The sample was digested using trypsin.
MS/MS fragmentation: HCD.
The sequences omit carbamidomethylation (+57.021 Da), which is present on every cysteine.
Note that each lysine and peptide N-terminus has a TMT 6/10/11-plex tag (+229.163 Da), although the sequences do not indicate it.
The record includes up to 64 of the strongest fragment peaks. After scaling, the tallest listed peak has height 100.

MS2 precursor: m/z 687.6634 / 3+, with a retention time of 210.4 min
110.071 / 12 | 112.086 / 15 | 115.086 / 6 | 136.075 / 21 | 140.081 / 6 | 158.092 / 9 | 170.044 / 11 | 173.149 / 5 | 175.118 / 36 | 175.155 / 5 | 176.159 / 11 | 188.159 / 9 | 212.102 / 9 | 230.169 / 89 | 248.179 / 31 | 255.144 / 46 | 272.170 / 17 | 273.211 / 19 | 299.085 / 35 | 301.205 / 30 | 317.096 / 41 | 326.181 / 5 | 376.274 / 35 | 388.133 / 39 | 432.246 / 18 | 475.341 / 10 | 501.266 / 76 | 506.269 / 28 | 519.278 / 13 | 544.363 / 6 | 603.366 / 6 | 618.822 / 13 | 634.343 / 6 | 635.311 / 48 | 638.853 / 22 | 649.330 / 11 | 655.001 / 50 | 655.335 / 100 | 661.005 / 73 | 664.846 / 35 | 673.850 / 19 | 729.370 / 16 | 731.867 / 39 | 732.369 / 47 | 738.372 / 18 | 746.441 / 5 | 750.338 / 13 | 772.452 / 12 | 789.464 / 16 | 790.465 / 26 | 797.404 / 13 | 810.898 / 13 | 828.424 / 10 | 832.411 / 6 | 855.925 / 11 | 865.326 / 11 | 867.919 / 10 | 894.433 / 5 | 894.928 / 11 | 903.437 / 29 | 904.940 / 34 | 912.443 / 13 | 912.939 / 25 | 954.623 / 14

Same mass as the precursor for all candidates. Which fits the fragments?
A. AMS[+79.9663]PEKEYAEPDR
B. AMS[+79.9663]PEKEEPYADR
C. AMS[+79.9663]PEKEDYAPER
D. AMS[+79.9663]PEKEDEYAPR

D. A count of matched b and y ions gives 6 for A, 6 for B, 7 for C and 9 for D.

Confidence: 99%
Peak annotations:
112.086,immonium R-NH3
136.075,immonium Y
158.092,y1-NH3
175.118,y1
230.169,intact tag
255.144,y2-NH3
272.170,y2
273.211,a1
301.205,b1
326.181,y3-NH3
432.246,b2
501.266,b3-H3PO4
506.269,y4
618.822,y8++
635.311,y5
655.001,parent-H3PO4+++
655.335,parent-H3PO4+++ 13C
664.846,b8-H3PO4++
729.370,b9-H3PO4++
731.867,y10++
732.369,y10++ 13C
750.338,y6
810.898,b10-H3PO4++
828.424,internal-PEKED